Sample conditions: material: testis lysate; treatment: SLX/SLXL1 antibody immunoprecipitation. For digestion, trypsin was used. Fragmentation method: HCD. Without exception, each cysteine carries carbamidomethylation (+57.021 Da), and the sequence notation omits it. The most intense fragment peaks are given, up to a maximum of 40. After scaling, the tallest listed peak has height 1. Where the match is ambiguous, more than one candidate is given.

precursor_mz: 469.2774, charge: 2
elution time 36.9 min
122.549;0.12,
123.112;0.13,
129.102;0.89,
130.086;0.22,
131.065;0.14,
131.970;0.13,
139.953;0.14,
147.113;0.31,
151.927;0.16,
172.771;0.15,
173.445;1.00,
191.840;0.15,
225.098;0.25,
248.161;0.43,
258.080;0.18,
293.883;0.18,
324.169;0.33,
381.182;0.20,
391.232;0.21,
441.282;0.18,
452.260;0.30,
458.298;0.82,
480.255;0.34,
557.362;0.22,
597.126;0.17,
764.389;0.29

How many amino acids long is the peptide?
It has 9 residues.

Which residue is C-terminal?
Lysine (K)

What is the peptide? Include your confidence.
GVSHVPITK, near certain, 99%

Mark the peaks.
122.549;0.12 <?>,
123.112;0.13 <?>,
129.102;0.89 <a2>,
130.086;0.22 <y1-NH3>,
131.065;0.14 <?>,
131.970;0.13 <?>,
139.953;0.14 <?>,
147.113;0.31 <y1>,
151.927;0.16 <?>,
172.771;0.15 <?>,
173.445;1.00 <?>,
191.840;0.15 <?>,
225.098;0.25 <SH internal>,
248.161;0.43 <y2>,
258.080;0.18 <?>,
293.883;0.18 <?>,
324.169;0.33 <VSH internal>,
381.182;0.20 <b4>,
391.232;0.21 <y7 2+>,
441.282;0.18 <?>,
452.260;0.30 <a5>,
458.298;0.82 <y4>,
480.255;0.34 <b5>,
557.362;0.22 <y5>,
597.126;0.17 <?>,
764.389;0.29 <?>

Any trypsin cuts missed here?
No, none.

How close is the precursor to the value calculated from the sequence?
Taking 469.2769 as the calculated m/z, the error equals +1.0 ppm.

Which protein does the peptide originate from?
Golgi associated RAB2 interactor family member 4 (Garin4, B7XG49), residues 484 to 492.